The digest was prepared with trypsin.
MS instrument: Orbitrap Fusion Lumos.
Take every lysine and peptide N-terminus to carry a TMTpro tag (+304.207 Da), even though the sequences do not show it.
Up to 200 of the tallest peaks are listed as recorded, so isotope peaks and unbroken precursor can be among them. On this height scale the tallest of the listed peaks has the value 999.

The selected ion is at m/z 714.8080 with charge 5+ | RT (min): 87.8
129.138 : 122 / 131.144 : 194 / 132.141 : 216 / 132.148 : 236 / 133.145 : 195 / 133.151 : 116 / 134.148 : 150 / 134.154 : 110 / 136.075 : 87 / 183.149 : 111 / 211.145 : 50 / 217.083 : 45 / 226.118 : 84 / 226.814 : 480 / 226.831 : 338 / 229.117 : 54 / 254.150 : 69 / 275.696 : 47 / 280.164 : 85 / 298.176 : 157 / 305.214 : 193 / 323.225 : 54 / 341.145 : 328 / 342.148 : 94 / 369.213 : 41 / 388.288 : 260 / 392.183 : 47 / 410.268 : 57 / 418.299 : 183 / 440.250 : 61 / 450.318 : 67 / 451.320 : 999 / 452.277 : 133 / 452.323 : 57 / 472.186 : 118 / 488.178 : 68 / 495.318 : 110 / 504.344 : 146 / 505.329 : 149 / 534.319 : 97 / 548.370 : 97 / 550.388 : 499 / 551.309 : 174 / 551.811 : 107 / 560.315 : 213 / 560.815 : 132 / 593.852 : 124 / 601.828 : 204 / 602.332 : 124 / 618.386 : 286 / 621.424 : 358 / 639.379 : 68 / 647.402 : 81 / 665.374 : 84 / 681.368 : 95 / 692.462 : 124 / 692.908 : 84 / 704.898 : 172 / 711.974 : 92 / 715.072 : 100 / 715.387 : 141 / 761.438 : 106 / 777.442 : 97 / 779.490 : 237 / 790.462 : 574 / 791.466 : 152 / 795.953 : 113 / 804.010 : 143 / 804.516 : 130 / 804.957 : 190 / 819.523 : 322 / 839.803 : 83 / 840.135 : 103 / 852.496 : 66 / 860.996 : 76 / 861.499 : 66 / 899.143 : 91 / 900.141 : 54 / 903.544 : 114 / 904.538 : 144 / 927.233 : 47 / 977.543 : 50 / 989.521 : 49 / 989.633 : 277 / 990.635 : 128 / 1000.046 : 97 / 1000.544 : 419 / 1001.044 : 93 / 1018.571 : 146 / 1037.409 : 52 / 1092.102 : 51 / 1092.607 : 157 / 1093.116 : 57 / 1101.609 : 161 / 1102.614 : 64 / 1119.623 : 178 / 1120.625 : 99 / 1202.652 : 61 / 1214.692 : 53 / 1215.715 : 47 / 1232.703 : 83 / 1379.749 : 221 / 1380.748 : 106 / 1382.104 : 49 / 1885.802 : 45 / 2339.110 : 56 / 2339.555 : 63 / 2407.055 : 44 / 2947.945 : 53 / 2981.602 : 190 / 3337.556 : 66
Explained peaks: y1 +K (451.32); y2 +V (550.39); y2²⁺ (275.70); y3 +A (621.42); y4 +A (692.46); y5 +S (779.49); y7 +PI (989.63); y7²⁺ (495.32); y10²⁺ +NAK (804.01); b1 +L (418.30); b2 +S (505.33); b5 +LGD (790.46); b6 +L (903.54); b7 +D (1018.57); b8 +T (1119.62); b9 +L (1232.70); b10 +M(ox) (1379.75); b8-H2O (1101.61); b9-H2O (1214.69); internal PI-CO (183.15); internal PI (211.15); internal DT (217.08); internal PQ (226.12); internal DL (229.12); internal PIS-H2O (280.16); internal PIS (298.18); internal PQD (341.15); internal PISA (369.21); internal PISAA (440.25); internal PQDM (472.19); internal M(ox)PQD (488.18); internal AK (504.34); internal NAK (618.39); intact tag (305.21); tag reporter (129.14); tag reporter (131.14); tag reporter (132.14); tag reporter (132.15); tag reporter (133.15); tag reporter (133.15); tag reporter (134.15); tag reporter (134.15); internal PQD isotope (342.15); y1 isotope (452.32); b5 isotope (791.47); y10²⁺ isotope (804.52); y7 isotope (990.64); b8-H2O isotope (1102.61); b8 isotope (1120.63); b10 isotope (1380.75)
Peptide call: LSLGDLDTLM(ox)PQDMINAKPISAAVK
Probability: 0.80
Close rivals: LSLGDLDTLMPQDM(ox)INAKPISAAVK (0.20)